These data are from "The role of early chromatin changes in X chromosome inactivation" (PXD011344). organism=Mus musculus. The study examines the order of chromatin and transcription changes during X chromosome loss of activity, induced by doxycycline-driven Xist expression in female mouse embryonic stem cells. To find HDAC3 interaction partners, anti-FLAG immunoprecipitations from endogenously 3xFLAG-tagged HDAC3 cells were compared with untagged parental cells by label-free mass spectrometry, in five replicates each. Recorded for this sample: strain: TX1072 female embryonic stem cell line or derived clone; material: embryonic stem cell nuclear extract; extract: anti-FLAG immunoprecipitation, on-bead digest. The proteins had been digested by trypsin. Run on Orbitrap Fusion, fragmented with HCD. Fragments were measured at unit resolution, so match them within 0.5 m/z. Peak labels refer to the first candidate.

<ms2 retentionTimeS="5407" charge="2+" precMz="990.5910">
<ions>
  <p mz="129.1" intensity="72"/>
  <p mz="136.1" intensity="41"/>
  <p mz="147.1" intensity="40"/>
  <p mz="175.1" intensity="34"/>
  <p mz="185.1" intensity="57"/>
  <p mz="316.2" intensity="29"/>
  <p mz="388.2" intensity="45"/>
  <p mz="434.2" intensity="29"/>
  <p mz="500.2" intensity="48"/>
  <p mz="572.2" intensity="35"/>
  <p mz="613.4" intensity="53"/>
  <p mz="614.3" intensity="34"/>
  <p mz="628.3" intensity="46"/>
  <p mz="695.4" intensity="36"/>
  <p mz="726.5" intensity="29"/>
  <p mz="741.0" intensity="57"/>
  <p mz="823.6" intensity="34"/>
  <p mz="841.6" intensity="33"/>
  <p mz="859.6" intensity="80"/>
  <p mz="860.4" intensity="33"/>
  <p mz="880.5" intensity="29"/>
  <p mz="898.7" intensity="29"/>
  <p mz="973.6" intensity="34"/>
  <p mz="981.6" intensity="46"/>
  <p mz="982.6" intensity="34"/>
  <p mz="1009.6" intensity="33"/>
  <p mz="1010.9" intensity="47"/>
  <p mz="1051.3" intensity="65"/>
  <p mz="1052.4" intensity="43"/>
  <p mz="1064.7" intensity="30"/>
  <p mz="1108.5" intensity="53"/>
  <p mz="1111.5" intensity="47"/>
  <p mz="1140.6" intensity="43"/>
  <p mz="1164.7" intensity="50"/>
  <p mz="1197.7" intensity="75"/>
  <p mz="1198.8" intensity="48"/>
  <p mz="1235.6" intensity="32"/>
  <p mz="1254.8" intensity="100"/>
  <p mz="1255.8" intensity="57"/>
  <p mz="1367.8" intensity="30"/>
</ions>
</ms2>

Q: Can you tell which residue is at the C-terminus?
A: Lysine (K)

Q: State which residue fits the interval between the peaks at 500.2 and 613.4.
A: Subtraction gives 113.2, which matches the residue mass of leucine or isoleucine (L/I) (113.1).

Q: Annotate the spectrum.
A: 147.1 is y1 | 388.2 is y4 | 859.6 is y9 | 1197.7 is y12 | 1254.8 is y13 | 1367.8 is y14 | 741.0 is y15++ | 898.7 is y18++ | 185.1 is b2 | 500.2 is b5 | 613.4 is b6 | 726.5 is b7 | 880.5 is b9 | 129.1 is y1-H2O | 981.6 is precursor-H2O++ | 860.4 is y9 isotope | 1198.8 is y12 isotope | 1255.8 is y13 isotope

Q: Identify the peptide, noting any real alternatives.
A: LALSDLLGPLKPSSSLAAVK (99%)

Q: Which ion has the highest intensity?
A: m/z 1254.8 is identified as y13, representing the last 13 residues (GPLKPSSSLAAVK), charge 1+.